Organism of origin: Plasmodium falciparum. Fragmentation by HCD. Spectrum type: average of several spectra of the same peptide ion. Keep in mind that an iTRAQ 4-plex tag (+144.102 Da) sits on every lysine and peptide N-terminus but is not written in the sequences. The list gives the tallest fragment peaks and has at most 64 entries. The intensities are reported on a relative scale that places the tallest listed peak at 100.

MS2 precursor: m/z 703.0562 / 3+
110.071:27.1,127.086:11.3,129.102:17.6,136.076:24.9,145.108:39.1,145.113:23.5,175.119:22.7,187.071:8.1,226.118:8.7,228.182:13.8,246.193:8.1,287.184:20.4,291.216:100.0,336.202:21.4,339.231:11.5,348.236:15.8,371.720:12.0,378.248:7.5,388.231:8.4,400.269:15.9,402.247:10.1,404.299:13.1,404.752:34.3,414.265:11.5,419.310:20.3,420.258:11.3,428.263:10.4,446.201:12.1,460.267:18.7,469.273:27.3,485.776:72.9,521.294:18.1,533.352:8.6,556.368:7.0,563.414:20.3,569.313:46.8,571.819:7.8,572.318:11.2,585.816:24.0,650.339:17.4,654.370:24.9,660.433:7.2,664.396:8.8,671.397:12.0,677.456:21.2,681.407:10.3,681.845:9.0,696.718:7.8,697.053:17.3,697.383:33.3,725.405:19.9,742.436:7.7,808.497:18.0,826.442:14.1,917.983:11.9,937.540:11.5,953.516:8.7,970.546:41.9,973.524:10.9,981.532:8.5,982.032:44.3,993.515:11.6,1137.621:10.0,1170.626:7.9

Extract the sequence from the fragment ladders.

The uncharged mass of the precursor at m/z 703.0562 (3+) is 2106.147 Da.

In the y series, reading runs from the C-terminus and begins at water plus a proton (19.018):
y1 291.216: +272.198 = K(+144.10)
y2 563.414: +272.198 = K(+144.10)
y3 677.456: +114.042 = N
y4 808.497: +131.041 = M
y5 937.540: +129.043 = E
y7 1137.621: +200.081 = a gap, perhaps A + E, or C + P
MH+ - last y ion: 969.53 = an open gap

b series, N-terminal end first, starting from the mass of a proton (1.007):
b2 287.184: +286.177 = perhaps A + A, after taking off the terminal +144.10
b3 400.269: +113.085 = L/I
b4 556.368: +156.099 = R
b5 671.397: +115.029 = D
b6 742.436: +71.039 = A
b8 970.546: +228.110 = a gap, perhaps D + L/I, or E + V, or M + P
b10 1170.626: +200.080 = a gap, perhaps A + E, or C + P

Result: <286.177>LRDA<228.110><200.080>EMNKK, incomplete where a mass is shown. I and L are not distinguished.

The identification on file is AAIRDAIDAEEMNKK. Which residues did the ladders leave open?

Gap 286.177 -> [iTRAQ4plex]-AA (286.176)
Gap 228.110 -> ID (228.111)
Gap 200.080 -> AE (200.080)
Total: 2106.147 Da calculated, 2106.147 Da from the precursor.

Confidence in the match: 0.99
Peak identities: 291.216 [y1], 485.776 [b8++], 569.313 [y7++], 970.546 [b8], 145.108 [cleaved tag], 404.752 [y4++], 697.383 [precursor-NH3+++], 469.273 [y5++], 654.370 [b5-NH3], 585.816 [b10++], 336.202 [b5++], 677.456 [y3], 287.184 [b2], 563.414 [y2], 725.405 [b6-NH3], 460.267 [y5-H2O++], 521.294 [b9++], 808.497 [y4], 650.339 [b11++], 697.053 [precursor-H2O+++], 400.269 [b3], 371.720 [b6++], 671.397 [b5], 339.231 [y3++], 937.540 [y5], 428.263 [b7++], 1137.621 [y7], 953.516 [b8-NH3], 187.071 [DA internal], 1170.626 [b10], 742.436 [b6], 660.433 [y3-NH3], 556.368 [b4]